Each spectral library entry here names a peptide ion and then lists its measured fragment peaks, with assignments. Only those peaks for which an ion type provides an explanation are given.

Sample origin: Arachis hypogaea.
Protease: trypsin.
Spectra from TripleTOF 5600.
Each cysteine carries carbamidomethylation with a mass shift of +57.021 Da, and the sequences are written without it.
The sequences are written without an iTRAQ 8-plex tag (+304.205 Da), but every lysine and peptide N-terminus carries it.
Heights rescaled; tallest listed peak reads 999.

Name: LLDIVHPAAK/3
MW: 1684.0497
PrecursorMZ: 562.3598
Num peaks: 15
240.133 46 int PAA
342.201 64 int LDI
390.306 36 a1
418.295 349 b1
451.322 270 y1
503.377 34 a2
522.357 203 y2
531.372 65 b2
593.392 98 y3
646.412 999 b3
690.444 214 y4
731.497 55 a4
759.498 290 b4
858.553 144 b5
995.618 50 b6
Est. probability: 99%

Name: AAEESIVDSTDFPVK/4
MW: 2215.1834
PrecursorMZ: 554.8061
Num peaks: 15
197.126 95 int PV
305.213 255 intact tag
324.219 160 y3²⁺
376.247 679 b1
447.296 344 b2
451.320 999 y1
548.344 79 a3
550.380 190 y2
576.321 307 b3
647.439 471 y3
705.375 327 b4
774.401 782 b5-H2O
792.406 699 b5
887.495 76 b6-H2O
905.481 118 b6
Est. probability: 99%

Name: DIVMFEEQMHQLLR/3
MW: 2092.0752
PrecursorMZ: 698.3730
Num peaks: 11
401.282 146 y3
420.247 999 b1
529.336 256 y4
533.317 641 b2
632.402 676 b3
666.409 318 y5
735.445 201 a4
763.430 412 b4
797.455 293 y6
925.508 159 y7
1183.609 194 y9
Est. probability: 99%